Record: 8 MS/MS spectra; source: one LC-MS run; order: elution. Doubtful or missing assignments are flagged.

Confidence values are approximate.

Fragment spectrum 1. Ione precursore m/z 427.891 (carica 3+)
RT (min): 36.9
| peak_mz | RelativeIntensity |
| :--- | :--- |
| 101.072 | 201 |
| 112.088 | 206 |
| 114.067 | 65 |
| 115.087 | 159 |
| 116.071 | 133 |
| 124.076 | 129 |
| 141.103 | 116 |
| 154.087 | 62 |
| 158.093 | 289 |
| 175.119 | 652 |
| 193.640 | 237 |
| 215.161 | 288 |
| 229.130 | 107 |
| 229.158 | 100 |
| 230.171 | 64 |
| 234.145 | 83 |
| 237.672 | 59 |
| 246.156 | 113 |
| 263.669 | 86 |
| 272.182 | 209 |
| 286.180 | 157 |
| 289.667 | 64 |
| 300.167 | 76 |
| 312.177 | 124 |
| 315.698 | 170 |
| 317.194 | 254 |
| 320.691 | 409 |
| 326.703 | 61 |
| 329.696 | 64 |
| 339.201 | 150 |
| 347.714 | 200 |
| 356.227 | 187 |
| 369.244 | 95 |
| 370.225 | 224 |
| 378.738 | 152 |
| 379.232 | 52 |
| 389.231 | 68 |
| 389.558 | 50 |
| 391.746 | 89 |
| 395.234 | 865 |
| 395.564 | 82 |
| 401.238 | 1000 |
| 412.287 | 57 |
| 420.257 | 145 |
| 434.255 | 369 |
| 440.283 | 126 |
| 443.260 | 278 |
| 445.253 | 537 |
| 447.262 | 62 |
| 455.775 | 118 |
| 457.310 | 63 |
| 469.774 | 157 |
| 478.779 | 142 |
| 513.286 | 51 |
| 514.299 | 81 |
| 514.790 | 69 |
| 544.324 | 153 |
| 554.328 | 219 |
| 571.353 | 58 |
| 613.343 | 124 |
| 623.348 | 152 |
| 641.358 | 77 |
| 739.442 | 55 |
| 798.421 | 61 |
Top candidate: [TMT6plex]-RANS[Phospho]VQAAR
Posterior probability: 99%
Molecular formula: C46[13C]4H90N18[15N]O18P
Intensity explained: 53%
Measured neutral mass: 1280.651 Da
What each peak is: {"imm(Q)": 101.072, "imm(R-17)": 112.088, "y(1)-17": 158.093, "y(1)": 175.119, "b(1)^2+": 193.640, "y(2)-17": 229.130, "b(2)^2+": 229.158, "intact tag": 230.171, "y(2)": 246.156, "b(3)^2+": 286.180, "y(3)-17": 300.167, "y(3)": 317.194, "b(4)-98^2+": 320.691, "b(5)-98^2+": 370.225, "parent-98^3+": 395.234, "b(6)-98^2+": 434.255, "b(2)-17": 440.283, "y(4)": 445.253, "b(2)": 457.310, "b(7)-98^2+": 469.774, "y(5)": 544.324, "b(3)-17": 554.328, "b(3)": 571.353, "y(6)-98": 613.343, "b(5)-98": 739.442, "y(8)-98": 798.421}

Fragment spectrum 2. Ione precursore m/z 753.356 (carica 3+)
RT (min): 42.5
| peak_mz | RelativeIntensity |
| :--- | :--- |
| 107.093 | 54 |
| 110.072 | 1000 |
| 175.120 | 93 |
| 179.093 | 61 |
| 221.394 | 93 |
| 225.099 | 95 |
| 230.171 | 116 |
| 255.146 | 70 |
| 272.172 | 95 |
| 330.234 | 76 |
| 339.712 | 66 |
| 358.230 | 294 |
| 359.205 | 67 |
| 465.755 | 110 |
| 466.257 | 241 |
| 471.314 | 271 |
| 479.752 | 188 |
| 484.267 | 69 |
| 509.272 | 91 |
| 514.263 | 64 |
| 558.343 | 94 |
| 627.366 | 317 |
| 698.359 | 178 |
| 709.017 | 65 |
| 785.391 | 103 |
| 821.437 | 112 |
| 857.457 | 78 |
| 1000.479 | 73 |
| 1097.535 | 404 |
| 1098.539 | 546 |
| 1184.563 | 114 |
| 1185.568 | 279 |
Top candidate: [TMT6plex]-QLSS[Phospho]PNHSPSQSPNQSPR with an M+1 precursor
Posterior probability: 70%
Alternative assignments: [TMT6plex]-QLSS[Phospho]PN[Deamidated]HSPSQSPNQSPR - 20%
Measured neutral mass: 2257.046 Da (M+1 peak)
What each peak is (best match): {"imm(H)": 110.072, "y(1)": 175.120, "internal HS": 225.099, "intact tag": 230.171, "y(2)-17": 255.146, "y(2)": 272.172, "a(1)": 330.234, "b(1)": 358.230, "y(3)": 359.205, "b(2)": 471.314, "b(3)": 558.343, "b(4)-98": 627.366, "y(6)": 698.359, "y(7)": 785.391, "y(9)": 1000.479, "y(10)": 1097.535, "y(10) isotope": 1098.539, "y(11)": 1184.563, "y(11) isotope": 1185.568}

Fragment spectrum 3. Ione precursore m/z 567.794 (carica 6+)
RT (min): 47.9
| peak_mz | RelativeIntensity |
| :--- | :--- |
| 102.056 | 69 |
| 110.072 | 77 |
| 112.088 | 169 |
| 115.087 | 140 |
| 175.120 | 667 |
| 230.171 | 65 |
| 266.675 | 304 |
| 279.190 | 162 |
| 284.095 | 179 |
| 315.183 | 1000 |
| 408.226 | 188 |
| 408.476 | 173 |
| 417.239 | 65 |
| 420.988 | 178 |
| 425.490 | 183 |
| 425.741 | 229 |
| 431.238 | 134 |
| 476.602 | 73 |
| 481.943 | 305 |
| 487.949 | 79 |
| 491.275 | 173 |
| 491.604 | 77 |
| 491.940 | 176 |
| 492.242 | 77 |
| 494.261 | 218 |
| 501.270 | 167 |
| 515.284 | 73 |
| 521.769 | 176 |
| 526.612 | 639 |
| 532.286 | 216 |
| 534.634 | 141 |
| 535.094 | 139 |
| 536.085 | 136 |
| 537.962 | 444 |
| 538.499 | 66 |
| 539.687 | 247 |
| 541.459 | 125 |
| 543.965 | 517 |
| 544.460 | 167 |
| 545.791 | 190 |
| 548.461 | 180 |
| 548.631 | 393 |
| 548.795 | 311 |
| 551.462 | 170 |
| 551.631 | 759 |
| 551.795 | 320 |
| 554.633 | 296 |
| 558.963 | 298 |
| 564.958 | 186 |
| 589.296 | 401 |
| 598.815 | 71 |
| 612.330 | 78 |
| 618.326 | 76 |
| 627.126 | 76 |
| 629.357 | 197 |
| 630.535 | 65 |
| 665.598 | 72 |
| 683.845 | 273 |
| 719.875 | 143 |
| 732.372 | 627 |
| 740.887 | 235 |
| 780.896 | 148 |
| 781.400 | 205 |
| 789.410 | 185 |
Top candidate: [TMT6plex]-RQN[Deamidated]GARPRPPEAS[Phospho]PPPGGARPAREPSTER
Posterior probability: 80%
Alternative assignments: none of these - 20%
Measured neutral mass: 3400.720 Da
What each peak is: {"imm(E)": 102.056, "imm(R-17)": 112.088, "y(1)": 175.120, "intact tag": 230.171, "b(3)^2+": 315.183, "y(4)": 492.242, "y(14)^3+": 494.261, "y(9)^2+": 521.769, "y(15)^3+": 526.612, "parent-98^6+": 551.462, "y(16)^3+": 558.963, "parent-17^6+": 564.958, "y(5)": 589.296, "b(3)-17": 612.330, "b(3)": 629.357, "y(13)-17^2+": 683.845, "y(14)-17^2+": 732.372, "y(14)^2+": 740.887, "y(15)-17^2+": 780.896, "y(15)-17^2+ isotope": 781.400, "y(15)^2+": 789.410}

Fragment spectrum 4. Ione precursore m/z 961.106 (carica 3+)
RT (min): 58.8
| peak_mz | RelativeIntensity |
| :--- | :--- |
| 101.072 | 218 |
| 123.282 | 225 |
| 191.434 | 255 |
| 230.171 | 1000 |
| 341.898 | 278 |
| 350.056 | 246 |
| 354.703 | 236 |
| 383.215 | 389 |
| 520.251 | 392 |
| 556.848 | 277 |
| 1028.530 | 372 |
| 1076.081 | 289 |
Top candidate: [TMT6plex]-VQHNGNC[Carbamidomethyl]QPNEES[Phospho]PC[Carbamidomethyl]SK[TMT6plex]ADAV with an M+2 precursor
Posterior probability: 30%
Alternative assignments: [TMT6plex]-VQHNGNC[Carbamidomethyl]QPNEESPC[Carbamidomethyl]S[Phospho]K[TMT6plex]ADAV with an M+2 precursor - 10%; none of these - 60%
Measured neutral mass: 2880.296 Da (M+2 peak)
What each peak is (best match): {"imm(Q)": 101.072, "intact tag": 230.171, "b(4)^2+": 354.703, "b(5)^2+": 383.215, "b(7)^2+": 520.251}

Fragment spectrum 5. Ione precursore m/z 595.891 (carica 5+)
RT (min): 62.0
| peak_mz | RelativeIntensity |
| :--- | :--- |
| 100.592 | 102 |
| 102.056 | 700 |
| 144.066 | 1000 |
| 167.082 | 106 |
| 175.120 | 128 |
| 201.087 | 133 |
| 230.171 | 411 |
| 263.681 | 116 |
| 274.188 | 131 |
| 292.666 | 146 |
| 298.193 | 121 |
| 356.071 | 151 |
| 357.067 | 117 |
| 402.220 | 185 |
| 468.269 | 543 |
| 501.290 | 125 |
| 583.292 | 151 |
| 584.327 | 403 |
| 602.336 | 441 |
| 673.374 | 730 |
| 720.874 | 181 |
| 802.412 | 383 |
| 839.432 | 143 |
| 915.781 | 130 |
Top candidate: [TMT6plex]-GDVTAEEAAGAS[Phospho]PAK[TMT6plex]ANGQEN[Deamidated]GHVR
Posterior probability: 90%
Molecular formula: C114[13C]8H198N35[15N]2O47P
Intensity explained: 66%
Measured neutral mass: 2974.419 Da
What each peak is: {"imm(E)": 102.056, "y(1)": 175.120, "internal AE": 201.087, "intact tag": 230.171, "y(2)": 274.188, "b(2)": 402.220, "y(4)": 468.269, "b(3)": 501.290, "y(5)": 583.292, "b(4)-18": 584.327, "b(4)": 602.336, "b(5)": 673.374, "b(6)": 802.412}

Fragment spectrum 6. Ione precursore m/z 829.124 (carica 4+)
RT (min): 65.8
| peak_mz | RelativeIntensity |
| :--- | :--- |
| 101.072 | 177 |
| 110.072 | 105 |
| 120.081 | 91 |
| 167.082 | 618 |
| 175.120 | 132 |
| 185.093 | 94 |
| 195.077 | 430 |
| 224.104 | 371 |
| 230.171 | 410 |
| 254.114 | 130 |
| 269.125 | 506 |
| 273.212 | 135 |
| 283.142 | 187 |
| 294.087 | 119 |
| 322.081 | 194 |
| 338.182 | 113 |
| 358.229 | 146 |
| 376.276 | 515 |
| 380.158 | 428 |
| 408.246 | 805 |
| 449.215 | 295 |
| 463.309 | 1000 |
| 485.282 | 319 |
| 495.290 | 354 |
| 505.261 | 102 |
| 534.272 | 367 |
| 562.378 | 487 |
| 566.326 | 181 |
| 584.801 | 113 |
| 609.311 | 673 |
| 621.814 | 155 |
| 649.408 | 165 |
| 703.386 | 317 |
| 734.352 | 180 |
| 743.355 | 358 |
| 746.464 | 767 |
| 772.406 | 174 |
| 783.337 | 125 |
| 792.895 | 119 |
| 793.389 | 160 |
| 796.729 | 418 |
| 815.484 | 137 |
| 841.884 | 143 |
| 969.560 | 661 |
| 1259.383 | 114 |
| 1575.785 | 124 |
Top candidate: [TMT6plex]-GAHAHS[Phospho]GPTSAGSSS[Phospho]VPSPGQPGS[Phospho]PSVSK[TMT6plex]
Posterior probability: 10%
Alternative assignments: [TMT6plex]-GAHAHS[Phospho]GPTSAGSS[Phospho]SVPSPGQPGS[Phospho]PSVSK[TMT6plex] - 10%; [TMT6plex]-GAHAHS[Phospho]GPTSAGS[Phospho]SSVPSPGQPGS[Phospho]PSVSK[TMT6plex] - 10%; [TMT6plex]-GAHAHSGPTS[Phospho]AGSSS[Phospho]VPSPGQPGS[Phospho]PSVSK[TMT6plex] - 10%; none of these - 60%
Measured neutral mass: 3312.467 Da
What each peak is (best match): {"imm(Q)": 101.072, "imm(H)": 110.072, "internal PS-18": 167.082, "internal PS": 185.093, "intact tag": 230.171, "internal PGQ": 283.142, "internal S[Phospho]GP": 322.081, "b(2)": 358.229, "y(1)": 376.276, "y(6)-98^2+": 408.246, "y(2)": 463.309, "y(8)-98^2+": 485.282, "b(3)": 495.290, "y(8)^2+": 534.272, "y(3)": 562.378, "b(4)": 566.326, "b(12)-98^2+": 621.814, "y(4)": 649.408, "b(5)": 703.386, "y(5)": 746.464, "b(6)-98": 772.406, "y(6)-98": 815.484, "b(16)-98^2+": 841.884, "y(8)-98": 969.560}

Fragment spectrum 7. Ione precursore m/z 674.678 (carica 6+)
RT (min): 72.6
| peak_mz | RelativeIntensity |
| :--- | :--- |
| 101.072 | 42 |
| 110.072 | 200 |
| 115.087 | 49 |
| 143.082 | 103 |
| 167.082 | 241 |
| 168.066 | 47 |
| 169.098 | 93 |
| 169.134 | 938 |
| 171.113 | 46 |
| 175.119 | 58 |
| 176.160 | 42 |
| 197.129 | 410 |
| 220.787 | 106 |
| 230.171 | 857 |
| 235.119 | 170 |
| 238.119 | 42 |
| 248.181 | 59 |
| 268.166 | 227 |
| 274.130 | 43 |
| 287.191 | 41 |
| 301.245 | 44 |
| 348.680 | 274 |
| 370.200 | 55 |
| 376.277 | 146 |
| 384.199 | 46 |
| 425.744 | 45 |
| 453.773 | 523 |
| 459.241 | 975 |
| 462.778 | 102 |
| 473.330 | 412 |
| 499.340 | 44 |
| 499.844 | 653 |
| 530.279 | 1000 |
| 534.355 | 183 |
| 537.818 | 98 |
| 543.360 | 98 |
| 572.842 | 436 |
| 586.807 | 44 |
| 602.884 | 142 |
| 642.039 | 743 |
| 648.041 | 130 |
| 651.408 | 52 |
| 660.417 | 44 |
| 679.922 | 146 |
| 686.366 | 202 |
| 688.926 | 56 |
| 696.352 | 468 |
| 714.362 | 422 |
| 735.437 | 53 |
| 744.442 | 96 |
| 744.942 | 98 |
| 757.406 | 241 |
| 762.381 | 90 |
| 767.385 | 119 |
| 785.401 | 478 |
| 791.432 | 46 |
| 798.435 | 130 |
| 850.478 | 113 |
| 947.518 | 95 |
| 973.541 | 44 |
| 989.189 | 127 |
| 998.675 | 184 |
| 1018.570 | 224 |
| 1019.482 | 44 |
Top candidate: [TMT6plex]-GGDAPSAPVAADDSSK[TMT6plex]NGC[Carbamidomethyl]QLEGPHS[Phospho]PAK[TMT6plex]PK[TMT6plex] with an M+1 precursor
Posterior probability: 90%
Molecular formula: C158[13C]16H282N43[15N]4O58PS
Intensity explained: 68%
Measured neutral mass: 4042.024 Da (M+1 peak)
What each peak is: {"imm(Q)": 101.072, "imm(H)": 110.072, "internal AA-28": 115.087, "internal AA": 143.082, "internal AP": 169.098, "internal PV-28": 169.134, "internal VA": 171.113, "internal PV": 197.129, "intact tag": 230.171, "internal PH": 235.119, "internal APV": 268.166, "b(1)": 287.191, "y(1)": 376.277, "b(3)": 459.241, "y(2)": 473.330, "y(5)^2+": 499.844, "b(4)": 530.279, "y(6)-98^2+": 534.355, "y(7)-98^2+": 602.884, "y(8)-98^2+": 651.408, "y(9)-98^2+": 679.922, "a(6)": 686.366, "b(6)-18": 696.352, "b(6)": 714.362, "y(10)-98^2+": 744.442, "y(10)-98^2+ isotope": 744.942, "a(7)": 757.406, "b(7)-18": 767.385, "b(7)": 785.401, "y(14)-98^2+": 973.541, "y(5)": 998.675}

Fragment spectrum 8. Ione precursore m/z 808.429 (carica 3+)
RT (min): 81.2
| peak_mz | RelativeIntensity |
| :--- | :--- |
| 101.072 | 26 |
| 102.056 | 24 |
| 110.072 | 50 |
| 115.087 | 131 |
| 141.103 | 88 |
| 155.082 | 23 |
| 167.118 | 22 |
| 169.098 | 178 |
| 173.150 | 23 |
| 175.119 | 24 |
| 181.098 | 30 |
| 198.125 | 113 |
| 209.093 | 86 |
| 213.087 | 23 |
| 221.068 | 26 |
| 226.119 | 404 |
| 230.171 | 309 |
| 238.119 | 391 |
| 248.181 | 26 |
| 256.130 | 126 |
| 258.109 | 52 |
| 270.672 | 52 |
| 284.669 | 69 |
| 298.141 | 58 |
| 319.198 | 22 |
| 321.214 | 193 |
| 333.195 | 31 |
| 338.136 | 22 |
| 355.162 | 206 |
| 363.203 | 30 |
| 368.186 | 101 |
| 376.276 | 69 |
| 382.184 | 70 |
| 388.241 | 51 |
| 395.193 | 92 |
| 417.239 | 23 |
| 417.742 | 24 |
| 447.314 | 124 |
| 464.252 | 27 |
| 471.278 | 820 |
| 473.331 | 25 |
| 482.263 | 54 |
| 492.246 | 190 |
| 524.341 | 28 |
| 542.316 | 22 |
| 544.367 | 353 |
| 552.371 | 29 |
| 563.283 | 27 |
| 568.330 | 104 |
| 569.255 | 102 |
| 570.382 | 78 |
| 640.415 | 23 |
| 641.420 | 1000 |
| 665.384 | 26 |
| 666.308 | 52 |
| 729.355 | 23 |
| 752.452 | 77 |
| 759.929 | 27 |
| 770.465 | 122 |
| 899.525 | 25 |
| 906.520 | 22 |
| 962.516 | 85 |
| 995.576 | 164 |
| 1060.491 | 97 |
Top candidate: [TMT6plex]-SAT[Phospho]PPPAEPASLPQEPPK[TMT6plex]A
Posterior probability: 99%
Molecular formula: C100[13C]8H174N23[15N]2O35P
Intensity explained: 81%
Measured neutral mass: 2422.265 Da
Peptide ends: one end was not made by the enzyme
What each peak is: {"imm(Q)": 101.072, "imm(E)": 102.056, "internal PA-28": 141.103, "internal PA": 169.098, "internal PQ-28": 198.125, "internal PQ": 226.119, "intact tag": 230.171, "internal PAS-18": 238.119, "internal PAS": 256.130, "internal QE": 258.109, "internal PAE": 298.141, "y(4)^2+": 321.214, "internal PQE": 355.162, "internal PPPA": 363.203, "b(2)": 388.241, "internal PPAE": 395.193, "y(2)": 447.314, "b(3)-98": 471.278, "internal PPPAE": 492.246, "y(3)": 544.367, "internal PPK[TMT6plex]": 552.371, "internal PPAEPA": 563.283, "b(4)-98": 568.330, "b(3)": 569.255, "y(4)": 641.420, "b(5)-98": 665.384, "b(4)": 666.308, "y(5)-18": 752.452, "y(5)": 770.465, "b(8)-98": 962.516, "y(7)": 995.576, "b(8)": 1060.491}

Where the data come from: Origin (species): Mus musculus. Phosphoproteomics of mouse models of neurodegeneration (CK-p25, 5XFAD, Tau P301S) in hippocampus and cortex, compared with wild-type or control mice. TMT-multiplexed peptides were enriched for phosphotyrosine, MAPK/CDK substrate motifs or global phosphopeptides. Digestion protease: trypsin. Peptide fragmentation: HCD.